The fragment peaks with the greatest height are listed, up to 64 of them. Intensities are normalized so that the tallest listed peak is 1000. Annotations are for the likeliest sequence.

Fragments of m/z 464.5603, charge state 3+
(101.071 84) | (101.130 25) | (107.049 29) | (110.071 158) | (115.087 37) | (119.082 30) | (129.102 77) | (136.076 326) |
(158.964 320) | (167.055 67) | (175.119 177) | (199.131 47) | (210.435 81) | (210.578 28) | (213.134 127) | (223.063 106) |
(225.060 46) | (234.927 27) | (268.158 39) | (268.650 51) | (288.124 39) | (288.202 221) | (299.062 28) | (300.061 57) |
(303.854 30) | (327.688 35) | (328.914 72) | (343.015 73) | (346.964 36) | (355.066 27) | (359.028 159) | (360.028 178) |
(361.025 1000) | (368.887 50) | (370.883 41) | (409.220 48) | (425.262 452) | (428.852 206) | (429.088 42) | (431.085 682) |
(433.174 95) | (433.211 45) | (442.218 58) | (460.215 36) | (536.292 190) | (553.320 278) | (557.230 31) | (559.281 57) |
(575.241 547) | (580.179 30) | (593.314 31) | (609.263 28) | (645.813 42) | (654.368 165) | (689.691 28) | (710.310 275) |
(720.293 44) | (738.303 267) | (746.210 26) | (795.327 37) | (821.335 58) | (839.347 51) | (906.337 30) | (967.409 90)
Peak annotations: 175.119 is y(1) | 288.202 is y(2) | 425.262 is y(3) | 213.134 is y(3)++ | 553.320 is y(4) | 654.368 is y(5) | 327.688 is y(5)++ | 409.220 is y(6)++ | 645.813 is y(10)++ | 460.215 is b(4) | 575.241 is b(5) | 288.124 is b(5)++ | 738.303 is b(6) | 839.347 is b(7) | 967.409 is b(8) | 536.292 is y(4)-NH3 | 268.650 is y(4)-NH3++ | 557.230 is b(5)-H2O | 720.293 is b(6)-H2O | 821.335 is b(7)-H2O | 710.310 is a(6) | 101.071 is immonium Q | 110.071 is immonium H | 136.076 is immonium Y
Candidate peptides:
- TSRDDYTQHLR (confidence 0.99)
Modified residues: none; Precursor mass error: +0.1 ppm; Matched intensity: 48%; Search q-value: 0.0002; Protein match: Protein translocase SecE subunit (secE, A0A060HV35); Protein positions: 21-31; Taxon: Nitrososphaera viennensis; Neutral mass: 1390.659 Da

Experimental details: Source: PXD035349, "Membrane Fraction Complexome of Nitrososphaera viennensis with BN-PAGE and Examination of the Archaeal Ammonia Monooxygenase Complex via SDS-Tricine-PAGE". Species sampled: Nitrososphaera viennensis EN76. Experimental condition: strain: EN76; material: membrane fraction; medium: freshwater medium with ammonium chloride and pyruvate; setting: continuous bioreactor culture; extract: n-dodecyl-beta-D-maltoside solubilised membrane proteins, gel bands. Proteins were proteolysed with trypsin. Instrument | Q Exactive HF. Fragment peaks have been charge-reduced to 1+ wherever their charge could be determined.